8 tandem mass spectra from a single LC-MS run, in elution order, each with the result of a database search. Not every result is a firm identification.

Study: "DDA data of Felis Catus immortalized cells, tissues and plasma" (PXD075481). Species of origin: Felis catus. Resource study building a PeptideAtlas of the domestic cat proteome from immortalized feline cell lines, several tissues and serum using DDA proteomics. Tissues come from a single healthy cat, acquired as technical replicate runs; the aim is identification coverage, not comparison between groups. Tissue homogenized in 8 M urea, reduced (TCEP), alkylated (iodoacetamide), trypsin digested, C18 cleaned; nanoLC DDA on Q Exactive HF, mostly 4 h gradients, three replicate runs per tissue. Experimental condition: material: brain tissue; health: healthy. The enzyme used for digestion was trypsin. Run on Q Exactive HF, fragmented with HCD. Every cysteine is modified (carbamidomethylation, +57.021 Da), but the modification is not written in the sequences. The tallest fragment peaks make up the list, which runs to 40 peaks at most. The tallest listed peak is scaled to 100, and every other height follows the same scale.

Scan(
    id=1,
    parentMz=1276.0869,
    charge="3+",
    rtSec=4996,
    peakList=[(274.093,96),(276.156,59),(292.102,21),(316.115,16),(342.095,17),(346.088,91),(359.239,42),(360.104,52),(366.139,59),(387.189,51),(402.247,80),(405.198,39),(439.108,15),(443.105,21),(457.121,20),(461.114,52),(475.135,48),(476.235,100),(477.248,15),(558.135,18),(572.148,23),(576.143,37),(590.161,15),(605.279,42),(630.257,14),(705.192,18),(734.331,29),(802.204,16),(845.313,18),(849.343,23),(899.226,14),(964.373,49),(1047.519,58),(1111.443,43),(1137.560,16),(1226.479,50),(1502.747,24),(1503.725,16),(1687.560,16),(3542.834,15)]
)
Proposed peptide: LAADEDDDEDDDDDDDDEDDDDDDFDDEEAEEK with an M+2 precursor (90%)
Annotated peaks:
476.24: y4
346.09: int DDD
276.16: y2
461.11: int DDDD
360.10: int DED
387.19: y3-H2O
1226.48: y10
964.37: y8
1111.44: y9
605.28: y5
405.20: y3
734.33: y6
849.34: y7
845.31: b8
342.10: int DED-H2O
316.12: int ADE

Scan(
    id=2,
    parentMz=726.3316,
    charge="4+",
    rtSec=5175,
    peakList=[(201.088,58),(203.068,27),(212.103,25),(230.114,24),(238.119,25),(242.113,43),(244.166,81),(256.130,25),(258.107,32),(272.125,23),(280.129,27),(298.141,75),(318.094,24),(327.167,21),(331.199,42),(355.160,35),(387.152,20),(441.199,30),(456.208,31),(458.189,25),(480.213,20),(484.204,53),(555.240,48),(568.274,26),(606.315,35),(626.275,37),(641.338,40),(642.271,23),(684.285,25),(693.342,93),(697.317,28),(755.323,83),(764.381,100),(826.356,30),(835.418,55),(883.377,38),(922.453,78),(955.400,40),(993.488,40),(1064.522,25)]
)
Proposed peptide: EAPAEGEAAEPGSPSAAEGEAASAASSTSSPK with an M+1 precursor (99%)
Annotated peaks:
764.38: y8
693.34: y7
755.32: b8
244.17: y2
922.45: y10
298.14: b3
201.09: b2
835.42: y9
484.20: int PAEGE
555.24: b6
242.11: int PGS
331.20: y3
955.40: b10
993.49: y11
355.16: int PAEG
606.32: y6
258.11: int AEG
456.21: int PSAAE
826.36: b9
280.13: b3-H2O
212.10: int SAA-H2O
1064.52: y12
256.13: int PSA
238.12: int PSA-H2O
684.29: b7
230.11: int SAA
272.13: int EAA
327.17: int PSAA
480.21: b5-H2O
387.15: int AEGE

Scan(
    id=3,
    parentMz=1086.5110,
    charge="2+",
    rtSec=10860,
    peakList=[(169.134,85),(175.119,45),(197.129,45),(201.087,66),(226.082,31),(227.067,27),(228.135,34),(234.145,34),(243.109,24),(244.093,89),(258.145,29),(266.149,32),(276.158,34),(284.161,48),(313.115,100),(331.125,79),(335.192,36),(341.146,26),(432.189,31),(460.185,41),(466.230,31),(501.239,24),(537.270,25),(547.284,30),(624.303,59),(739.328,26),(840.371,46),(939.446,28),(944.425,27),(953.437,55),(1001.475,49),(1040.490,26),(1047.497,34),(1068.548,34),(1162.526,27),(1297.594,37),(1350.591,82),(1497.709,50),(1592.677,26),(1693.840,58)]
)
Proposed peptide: QDSFPVSLEQTVTDSAMTSK with an M+1 precursor (99%)
Annotated peaks:
313.12: b3-H2O
244.09: b2
169.13: int PV-CO
331.13: b3
624.30: y6
1693.84: y16
1497.71: y14
284.16: int PVS
840.37: y8
197.13: int PV
460.19: b4-H2O
1297.59: y12
335.19: y3
234.15: y2
266.15: int PVS-H2O
226.08: b2-H2O
466.23: y4
939.45: y9
227.07: b2-NH3
739.33: y7
1040.49: y10
537.27: y5

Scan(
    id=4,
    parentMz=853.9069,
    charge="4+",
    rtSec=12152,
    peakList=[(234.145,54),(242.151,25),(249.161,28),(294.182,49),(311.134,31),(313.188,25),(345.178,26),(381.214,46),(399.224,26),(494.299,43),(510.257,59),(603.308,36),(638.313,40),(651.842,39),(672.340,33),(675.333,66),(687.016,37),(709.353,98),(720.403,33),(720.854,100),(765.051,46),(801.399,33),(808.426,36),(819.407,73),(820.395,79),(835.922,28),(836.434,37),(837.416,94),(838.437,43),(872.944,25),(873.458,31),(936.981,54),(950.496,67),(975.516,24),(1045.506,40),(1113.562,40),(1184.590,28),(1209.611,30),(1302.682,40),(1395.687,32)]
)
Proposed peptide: SPLTICFPEYTGPNTYEDAAAYIQAQFESK with an M+1 precursor (80%); alternatively SPLTICFPEYTGPN[Deamidated]TYEDAAAYIQAQFESK (10%)
Annotated peaks (best match):
709.35: y6
837.42: y7
820.40: y7-NH3
819.41: b7
950.50: y8
510.26: y4
234.15: y2
381.21: b4-H2O
494.30: b5-H2O
1113.56: y9
638.31: y5
1045.51: b9
672.34: b6
801.40: b7-H2O
1184.59: y10
345.18: y3-H2O
399.22: b4
242.15: int IQ
313.19: int IQA

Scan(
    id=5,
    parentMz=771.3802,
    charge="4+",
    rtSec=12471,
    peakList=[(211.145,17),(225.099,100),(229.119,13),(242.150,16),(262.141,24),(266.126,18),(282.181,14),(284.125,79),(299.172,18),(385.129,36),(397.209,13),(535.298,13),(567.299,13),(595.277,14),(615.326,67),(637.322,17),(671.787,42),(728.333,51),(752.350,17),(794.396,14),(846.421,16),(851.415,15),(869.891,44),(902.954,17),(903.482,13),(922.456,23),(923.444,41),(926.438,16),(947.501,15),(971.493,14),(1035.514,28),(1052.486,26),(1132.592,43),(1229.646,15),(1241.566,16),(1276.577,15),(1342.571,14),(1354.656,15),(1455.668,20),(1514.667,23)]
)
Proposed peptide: SHCISEVERDELPADLPPLAVDFVEDK with an M+2 precursor (90%)
Annotated peaks:
225.10: b2
284.13: b5-H2O²⁺
615.33: y11²⁺
728.33: b12²⁺
869.89: b15²⁺
1132.59: y10
671.79: b11²⁺
385.13: b3
262.14: y2
922.46: y8
1455.67: b12
752.35: y6
637.32: y5
211.15: int LP
926.44: b16²⁺
851.42: y7
1229.65: y11
1342.57: b11
282.18: int LPA
229.12: int EV
397.21: int LPAD

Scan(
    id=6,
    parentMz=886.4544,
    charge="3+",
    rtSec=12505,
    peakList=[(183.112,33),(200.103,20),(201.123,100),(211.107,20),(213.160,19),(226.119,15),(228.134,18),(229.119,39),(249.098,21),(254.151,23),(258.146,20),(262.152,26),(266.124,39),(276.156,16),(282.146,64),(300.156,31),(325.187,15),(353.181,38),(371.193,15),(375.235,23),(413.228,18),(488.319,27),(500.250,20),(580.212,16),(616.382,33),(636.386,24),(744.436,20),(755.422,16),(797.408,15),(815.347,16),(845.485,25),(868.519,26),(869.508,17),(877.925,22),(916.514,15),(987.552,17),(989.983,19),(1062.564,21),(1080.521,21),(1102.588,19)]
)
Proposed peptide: YREVAAFAQFGSDLDAATQQLLSR (90%)
Annotated peaks:
282.15: int EVA-H2O
616.38: y5
300.16: int EVA
488.32: y4
262.15: y2
845.49: y7
375.24: y3
744.44: y6
1102.59: y10
987.55: y9
916.51: y8
371.19: int EVAA

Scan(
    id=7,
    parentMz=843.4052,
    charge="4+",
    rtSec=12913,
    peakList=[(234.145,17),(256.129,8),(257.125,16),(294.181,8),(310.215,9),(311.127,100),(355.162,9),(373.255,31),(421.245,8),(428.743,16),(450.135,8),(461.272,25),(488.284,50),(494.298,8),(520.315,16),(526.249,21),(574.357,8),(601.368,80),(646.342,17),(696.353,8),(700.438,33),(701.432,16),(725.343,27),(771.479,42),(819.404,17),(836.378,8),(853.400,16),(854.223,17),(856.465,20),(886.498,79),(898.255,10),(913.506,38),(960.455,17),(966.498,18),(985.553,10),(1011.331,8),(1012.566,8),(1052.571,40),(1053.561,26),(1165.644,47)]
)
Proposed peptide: SPLTICFPEYTGPSAFTEAVAYIQAQYESK with an M+2 precursor (60%); alternatively anything else (40%)
Annotated peaks:
725.34: y6
526.25: y4
966.50: y8
234.15: y2
819.40: b7
853.40: y7
836.38: y7-NH3
494.30: b5-H2O

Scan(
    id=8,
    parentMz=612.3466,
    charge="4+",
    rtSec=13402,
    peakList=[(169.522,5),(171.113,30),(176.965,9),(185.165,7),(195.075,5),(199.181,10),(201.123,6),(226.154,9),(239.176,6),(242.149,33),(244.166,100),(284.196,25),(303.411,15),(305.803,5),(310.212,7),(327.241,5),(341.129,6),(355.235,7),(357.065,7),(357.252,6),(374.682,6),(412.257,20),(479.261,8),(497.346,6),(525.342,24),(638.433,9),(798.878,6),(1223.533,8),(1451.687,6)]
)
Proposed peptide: LGALIGLLVEEGEDWKHVEIPK with an M+1 precursor (90%)
Annotated peaks:
244.17: y2
242.15: b3
171.11: b2
284.20: int LIG
525.34: b6
226.15: y2-H2O
638.43: b7
479.26: int HVEI
355.24: b4
357.25: y3
497.35: a6
327.24: a4